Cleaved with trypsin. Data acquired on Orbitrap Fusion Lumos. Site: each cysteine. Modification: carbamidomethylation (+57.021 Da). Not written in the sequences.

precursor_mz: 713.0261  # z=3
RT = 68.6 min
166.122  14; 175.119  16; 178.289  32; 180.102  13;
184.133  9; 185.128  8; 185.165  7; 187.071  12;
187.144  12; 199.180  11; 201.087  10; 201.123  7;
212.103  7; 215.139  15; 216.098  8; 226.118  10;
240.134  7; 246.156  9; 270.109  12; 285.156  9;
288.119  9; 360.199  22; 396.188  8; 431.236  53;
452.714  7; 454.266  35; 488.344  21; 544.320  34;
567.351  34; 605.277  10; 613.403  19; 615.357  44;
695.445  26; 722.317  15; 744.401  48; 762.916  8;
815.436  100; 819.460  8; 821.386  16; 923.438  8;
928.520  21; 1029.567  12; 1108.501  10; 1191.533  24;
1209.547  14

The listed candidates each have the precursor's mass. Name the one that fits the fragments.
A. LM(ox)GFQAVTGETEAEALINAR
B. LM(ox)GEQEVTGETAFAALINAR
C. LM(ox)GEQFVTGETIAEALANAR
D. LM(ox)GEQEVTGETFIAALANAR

Option: C; peptide: LM(ox)GEQFVTGETIAEALANAR. Matched b and y ion counts: 3 for A, 4 for B, 14 for C and 7 for D.

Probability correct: 0.99
Fragment ions:
y1: 175.119
internal IA: 185.128
internal GE: 187.071
internal TI-CO: 187.144
internal AE: 201.087
internal VT: 201.123
internal TI: 215.139
y2: 246.156
internal TGE-H2O: 270.109
internal TGE: 288.119
y3: 360.199
y4: 431.236
y5: 544.320
y6: 615.357
b6: 722.317
y7: 744.401
y8: 815.436
b7: 821.386
y9: 928.520
y10: 1029.567
b10: 1108.501
b11-H2O: 1191.533
b11: 1209.547